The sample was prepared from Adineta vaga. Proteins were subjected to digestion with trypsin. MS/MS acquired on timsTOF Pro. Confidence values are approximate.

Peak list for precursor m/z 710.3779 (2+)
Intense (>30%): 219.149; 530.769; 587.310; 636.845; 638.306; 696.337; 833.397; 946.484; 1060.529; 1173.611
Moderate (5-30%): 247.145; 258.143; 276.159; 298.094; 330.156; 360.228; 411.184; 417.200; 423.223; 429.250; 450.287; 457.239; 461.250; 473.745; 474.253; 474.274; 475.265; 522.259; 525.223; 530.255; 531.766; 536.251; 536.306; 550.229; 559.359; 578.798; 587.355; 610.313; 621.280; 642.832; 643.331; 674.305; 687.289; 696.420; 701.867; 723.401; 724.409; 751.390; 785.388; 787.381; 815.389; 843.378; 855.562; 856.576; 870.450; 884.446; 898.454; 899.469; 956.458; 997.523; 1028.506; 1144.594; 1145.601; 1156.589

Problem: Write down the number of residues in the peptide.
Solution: 11 residues long.

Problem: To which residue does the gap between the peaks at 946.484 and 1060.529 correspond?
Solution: That is a gap of 114.045, so it matches asparagine (N) (residue mass 114.043).

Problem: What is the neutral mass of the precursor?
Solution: The neutral mass is 1418.741 Da, from (m/z − 1.00728) × 2.

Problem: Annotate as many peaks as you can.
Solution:
* 833.397 = y_6
* 587.310 = y_9(2+)
* 696.337 = y_5
* 1173.611 = y_9
* 219.149 = a_2
* 946.484 = y_7
* 1060.529 = y_8
* 636.845 = y_10(2+)
* 530.769 = y_8(2+)
* 474.274 = b_4
* 423.223 = y_3
* 724.409 = b_6
* 701.867 = prec-17(2+)
* 997.523 = b_8
* 360.228 = b_3
* 884.446 = b_7
* 247.145 = b_2
* 1145.601 = b_9 13C
* 411.184 = int. LHC(cam)
* 536.306 = y_4
* 1144.594 = b_9
* 258.143 = y_2-18
* 522.259 = y_8-17(2+)
* 559.359 = a_5
* 525.223 = int. NLHC(cam)
* 696.420 = a_6
* 587.355 = b_5
* 276.159 = y_2
* 815.389 = y_6-18
* 473.745 = y_7(2+)
* 457.239 = b_4-17
* 1156.589 = y_9-17
* 298.094 = int. HC(cam)
* 417.200 = y_6(2+)
* 578.798 = y_9-17(2+)

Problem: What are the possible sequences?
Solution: FVLNLHC(cam)IFEK [very strong]

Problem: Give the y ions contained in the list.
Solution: y2, y3, y4, y5, y6, y7, y8, y9 and y10.